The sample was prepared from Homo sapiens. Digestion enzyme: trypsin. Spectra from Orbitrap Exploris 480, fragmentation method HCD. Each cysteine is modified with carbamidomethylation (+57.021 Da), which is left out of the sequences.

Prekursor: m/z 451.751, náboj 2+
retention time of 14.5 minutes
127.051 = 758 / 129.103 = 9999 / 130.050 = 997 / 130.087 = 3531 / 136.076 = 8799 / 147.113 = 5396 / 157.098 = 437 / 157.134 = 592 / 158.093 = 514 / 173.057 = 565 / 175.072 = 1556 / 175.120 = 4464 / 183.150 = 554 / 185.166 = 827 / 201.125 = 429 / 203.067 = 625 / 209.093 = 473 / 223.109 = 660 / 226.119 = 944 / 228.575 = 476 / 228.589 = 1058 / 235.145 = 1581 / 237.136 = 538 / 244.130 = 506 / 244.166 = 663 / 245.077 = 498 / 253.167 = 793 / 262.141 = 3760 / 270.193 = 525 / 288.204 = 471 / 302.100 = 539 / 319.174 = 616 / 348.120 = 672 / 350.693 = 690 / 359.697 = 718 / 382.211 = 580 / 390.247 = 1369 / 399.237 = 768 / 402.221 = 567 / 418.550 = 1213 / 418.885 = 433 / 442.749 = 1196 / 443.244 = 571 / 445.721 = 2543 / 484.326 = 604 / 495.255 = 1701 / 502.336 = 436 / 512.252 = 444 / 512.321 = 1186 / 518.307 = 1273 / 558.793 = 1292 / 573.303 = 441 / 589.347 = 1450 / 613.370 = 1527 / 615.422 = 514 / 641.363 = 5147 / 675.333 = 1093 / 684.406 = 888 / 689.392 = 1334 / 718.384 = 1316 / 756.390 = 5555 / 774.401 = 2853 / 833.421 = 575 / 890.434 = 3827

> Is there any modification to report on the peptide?
Nope.

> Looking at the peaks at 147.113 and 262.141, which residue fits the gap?
The observed gap, 115.028, agrees with the residue mass of aspartate (D), 115.027.

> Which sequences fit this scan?
IRELEDK
Estimated confidence: 0.98

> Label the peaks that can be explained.
129.10 y1-H2O, 756.39 b6, 147.11 y1, 641.36 b5, 262.14 y2, 130.09 y1-NH3, 613.37 a5, 442.75 parent-H2O++, 512.32 b4, 253.17 b2-NH3, 399.24 b3, 484.33 a4, 382.21 b3-NH3, 443.24 parent-NH3++, 270.19 b2, 244.13 y2-H2O

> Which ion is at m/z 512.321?
m/z 512.321 is b4: the first 4 residues (IREL), charge 1+.